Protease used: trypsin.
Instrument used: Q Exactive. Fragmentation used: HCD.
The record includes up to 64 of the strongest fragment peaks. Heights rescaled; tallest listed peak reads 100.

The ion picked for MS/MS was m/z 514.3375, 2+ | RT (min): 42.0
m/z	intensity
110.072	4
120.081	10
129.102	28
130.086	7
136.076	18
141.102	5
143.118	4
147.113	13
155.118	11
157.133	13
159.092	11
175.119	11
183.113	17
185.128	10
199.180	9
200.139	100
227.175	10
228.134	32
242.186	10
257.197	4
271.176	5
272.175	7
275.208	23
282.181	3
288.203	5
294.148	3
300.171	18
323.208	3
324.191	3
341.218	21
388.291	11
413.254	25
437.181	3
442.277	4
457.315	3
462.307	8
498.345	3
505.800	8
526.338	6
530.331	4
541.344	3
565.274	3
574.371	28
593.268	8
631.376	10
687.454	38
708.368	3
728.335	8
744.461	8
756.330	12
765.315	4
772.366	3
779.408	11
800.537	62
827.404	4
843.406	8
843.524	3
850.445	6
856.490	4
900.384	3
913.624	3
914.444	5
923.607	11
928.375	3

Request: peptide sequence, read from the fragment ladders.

A neutral mass of 1026.660 Da follows from the precursor at m/z 514.3375 with charge 2+.

y ladder from the C-terminus, baseline water + proton = 19.018:
y1 147.113: +128.095 = K
y2 275.208: +128.095 = K
y3 388.291: +113.083 = L/I
y4 574.371: +186.080 = W
y5 687.454: +113.083 = L/I
y6 800.537: +113.083 = L/I
y7 913.624: +113.087 = L/I
Remainder from the last y ion to MH+: 114.04 = N

b series (read from the N-terminus; start 1.007, a proton):
b2 228.134: +227.127 = possibly A + R, or L/I + N, or Q + V
b3 341.218: +113.084 = L/I

NLLIWIKK is the matched peptide, and its calculated mass is 1026.659 Da. Caveat: nothing in these steps tells L from I.

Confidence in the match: near certain, 99%
Peak assignments:
- 129.102: y1-H2O
- 130.086: y1-NH3
- 147.113: y1
- 159.092: imm W
- 199.180: LL-CO internal
- 200.139: a2
- 227.175: LL internal
- 228.134: b2
- 242.186: IK internal
- 257.197: y2-H2O
- 272.175: IW-CO internal
- 275.208: y2
- 300.171: IW internal
- 323.208: b3-H2O
- 324.191: b3-NH3
- 341.218: b3
- 388.291: y3
- 413.254: LIW internal
- 457.315: y7++
- 526.338: LLIW internal
- 574.371: y4
- 687.454: y5
- 800.537: y6
- 913.624: y7